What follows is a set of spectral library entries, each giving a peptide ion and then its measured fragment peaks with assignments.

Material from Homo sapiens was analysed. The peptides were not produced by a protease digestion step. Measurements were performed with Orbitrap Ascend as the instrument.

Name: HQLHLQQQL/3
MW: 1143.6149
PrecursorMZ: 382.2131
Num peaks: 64
110.07 185 imm H
111.04 22
118.12 21
120.08 72
121.10 34
129.07 34
129.10 49
131.09 32
132.10 56 y1
137.06 23
149.10 63
197.13 98
223.13 142
240.10 58
241.14 351
243.13 70 y2-17
244.64 105
249.10 34 b2-17
251.15 34 int. LH
257.13 43 int. QQ
258.64 46 b4^2
266.12 77 b2
293.17 57
301.11 40
310.05 26
315.18 86 b5^2
322.05 30
322.17 33
323.15 27
329.10 49
347.12 30
351.13 26
361.20 49 b3-18
364.15 30
364.18 47
370.20 23 b6-18^2
407.20 70
412.21 71
429.24 37
481.24 28
488.27 58 a4
490.74 24
507.27 45 b8^2
508.08 21
516.27 267 b4
520.29 61
601.36 61 a5
618.29 24
620.35 36
629.35 189 b5
646.38 102
700.16 22
729.42 174 a6
740.39 122 b6-17
748.41 31
757.41 999 b6
774.43 189
868.44 370 b7-17
872.82 30
885.47 363 b7
902.50 130
963.40 28
979.48 104
996.50 174 b8-17
Probability: 0.98